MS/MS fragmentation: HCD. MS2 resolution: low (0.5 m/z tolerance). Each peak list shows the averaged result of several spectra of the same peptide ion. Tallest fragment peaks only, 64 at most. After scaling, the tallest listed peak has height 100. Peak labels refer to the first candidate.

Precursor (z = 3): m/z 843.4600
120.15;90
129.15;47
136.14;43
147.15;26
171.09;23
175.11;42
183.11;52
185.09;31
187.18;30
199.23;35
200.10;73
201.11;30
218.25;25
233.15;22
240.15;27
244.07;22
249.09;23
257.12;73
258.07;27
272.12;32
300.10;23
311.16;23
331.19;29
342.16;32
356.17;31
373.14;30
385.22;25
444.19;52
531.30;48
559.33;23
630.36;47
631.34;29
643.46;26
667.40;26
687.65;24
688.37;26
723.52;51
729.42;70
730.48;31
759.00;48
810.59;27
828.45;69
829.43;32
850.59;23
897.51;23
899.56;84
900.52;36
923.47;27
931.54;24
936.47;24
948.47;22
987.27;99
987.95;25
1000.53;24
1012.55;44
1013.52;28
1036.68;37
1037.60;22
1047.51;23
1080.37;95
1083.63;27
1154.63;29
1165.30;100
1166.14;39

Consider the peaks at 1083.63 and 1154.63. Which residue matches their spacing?
The match is alanine (A): gap 71.00, residue mass 71.04.

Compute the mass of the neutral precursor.
The expression (m/z − 1.00728) × 3 evaluates to 2527.358 Da.

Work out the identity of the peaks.
175.11 -> y(1), 373.14 -> y(3), 187.18 -> y(3)^2, 444.19 -> y(4), 531.30 -> y(5), 630.36 -> y(6), 729.42 -> y(7), 828.45 -> y(8), 899.56 -> y(9), 1012.55 -> y(10), 1083.63 -> y(11), 1154.63 -> y(12), 897.51 -> b(8), 687.65 -> b(13)^2, 723.52 -> b(14)^2, 759.00 -> b(15)^2, 643.46 -> b(12)-H2O^2, 923.47 -> y(19)-NH3^2 or y(19)-H2O^2, 120.15 -> immonium F, 730.48 -> y(7) isotope, 829.43 -> y(8) isotope, 1013.52 -> y(10) isotope

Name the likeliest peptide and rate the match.
LRPDLAAC(+57.02)TFTGAAAIAVVVSAPTR
Estimated confidence: near certain, 99%

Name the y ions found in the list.
y1, y3, y4, y5, y6, y7, y8, y9, y10, y11 and y12.

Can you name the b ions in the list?
b8, b13, b14 and b15.

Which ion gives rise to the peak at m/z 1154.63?
m/z 1154.63 = y(12); the last 12 residues (AAIAVVVSAPTR), charge 1+.